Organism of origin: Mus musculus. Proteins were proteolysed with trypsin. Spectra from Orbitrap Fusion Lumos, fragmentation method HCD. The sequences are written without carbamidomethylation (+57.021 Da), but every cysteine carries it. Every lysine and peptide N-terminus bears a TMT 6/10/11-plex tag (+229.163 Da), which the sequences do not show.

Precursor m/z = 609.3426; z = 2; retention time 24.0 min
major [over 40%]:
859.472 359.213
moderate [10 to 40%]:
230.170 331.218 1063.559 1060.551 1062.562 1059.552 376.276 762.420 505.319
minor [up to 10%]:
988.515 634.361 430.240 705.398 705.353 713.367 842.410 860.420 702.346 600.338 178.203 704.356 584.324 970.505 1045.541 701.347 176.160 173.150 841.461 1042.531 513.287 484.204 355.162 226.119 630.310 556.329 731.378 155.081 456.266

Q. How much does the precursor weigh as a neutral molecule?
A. It is 1216.671 Da, since (m/z − 1.00728) × 2 gives that value.

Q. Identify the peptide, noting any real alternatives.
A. EPGAEEK (very high, 99%)

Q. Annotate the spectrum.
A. 859.472 y6 | 359.213 b1 | 230.170 intact tag | 331.218 a1 | 376.276 y1 | 762.420 y5 | 505.319 y2 | 634.361 y3 | 430.240 y6 2+ | 705.398 y4 | 713.367 b5 | 842.410 b6 | 600.338 prec-H2O 2+ | 584.324 b4 | 841.461 y6-H2O | 513.287 b3 | 484.204 internal PGAEE | 355.162 internal PGAE | 226.119 internal PGA | 556.329 a4 | 155.081 internal PG | 456.266 b2

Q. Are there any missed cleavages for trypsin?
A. No, none.

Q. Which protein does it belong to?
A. DnaJ homolog subfamily B member 1 (Dnajb1, Q9QYJ3), residues 38 to 44.